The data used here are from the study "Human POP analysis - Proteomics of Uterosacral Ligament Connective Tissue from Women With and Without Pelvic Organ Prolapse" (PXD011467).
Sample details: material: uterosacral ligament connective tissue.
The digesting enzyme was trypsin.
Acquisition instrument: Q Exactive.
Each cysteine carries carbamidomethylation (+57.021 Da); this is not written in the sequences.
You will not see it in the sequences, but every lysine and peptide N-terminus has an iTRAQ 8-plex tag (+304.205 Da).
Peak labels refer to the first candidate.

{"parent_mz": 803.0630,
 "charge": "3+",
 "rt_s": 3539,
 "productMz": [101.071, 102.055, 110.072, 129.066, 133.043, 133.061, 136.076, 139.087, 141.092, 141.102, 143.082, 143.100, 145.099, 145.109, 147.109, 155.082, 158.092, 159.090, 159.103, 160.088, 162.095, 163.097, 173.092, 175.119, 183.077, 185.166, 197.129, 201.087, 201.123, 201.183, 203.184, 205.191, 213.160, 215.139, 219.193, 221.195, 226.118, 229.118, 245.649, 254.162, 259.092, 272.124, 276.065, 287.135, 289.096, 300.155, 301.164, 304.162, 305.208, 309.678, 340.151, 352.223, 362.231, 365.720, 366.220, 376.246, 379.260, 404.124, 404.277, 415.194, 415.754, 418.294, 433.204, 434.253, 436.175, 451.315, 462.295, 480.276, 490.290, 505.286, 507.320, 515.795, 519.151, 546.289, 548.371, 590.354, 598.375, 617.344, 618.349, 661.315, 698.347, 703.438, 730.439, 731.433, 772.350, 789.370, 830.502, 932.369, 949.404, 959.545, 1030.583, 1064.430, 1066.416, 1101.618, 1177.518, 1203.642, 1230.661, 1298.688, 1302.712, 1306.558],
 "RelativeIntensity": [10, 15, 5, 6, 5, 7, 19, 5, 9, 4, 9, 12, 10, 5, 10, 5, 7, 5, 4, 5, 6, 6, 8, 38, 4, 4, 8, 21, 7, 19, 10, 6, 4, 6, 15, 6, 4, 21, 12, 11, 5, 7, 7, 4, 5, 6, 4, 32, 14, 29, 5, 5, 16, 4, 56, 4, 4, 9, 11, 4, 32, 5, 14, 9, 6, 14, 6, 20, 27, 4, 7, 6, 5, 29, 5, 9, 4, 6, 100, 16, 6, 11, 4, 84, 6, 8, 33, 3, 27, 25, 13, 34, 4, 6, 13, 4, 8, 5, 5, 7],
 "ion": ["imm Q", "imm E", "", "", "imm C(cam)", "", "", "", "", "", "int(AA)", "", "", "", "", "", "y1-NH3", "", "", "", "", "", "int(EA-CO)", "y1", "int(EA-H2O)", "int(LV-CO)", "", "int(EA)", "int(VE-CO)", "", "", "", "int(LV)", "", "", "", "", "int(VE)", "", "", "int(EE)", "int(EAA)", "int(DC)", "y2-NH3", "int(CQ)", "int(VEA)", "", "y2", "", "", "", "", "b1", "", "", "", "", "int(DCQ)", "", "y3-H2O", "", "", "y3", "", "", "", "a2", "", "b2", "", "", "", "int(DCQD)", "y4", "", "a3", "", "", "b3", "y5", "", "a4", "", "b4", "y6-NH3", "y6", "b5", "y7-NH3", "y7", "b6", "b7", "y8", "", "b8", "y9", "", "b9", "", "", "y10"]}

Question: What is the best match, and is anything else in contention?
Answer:
* GQQLVEAAEIDCQDLEER (0.99)

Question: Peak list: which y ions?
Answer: y1, y2, y3, y4, y5, y6, y7, y8, y9 and y10.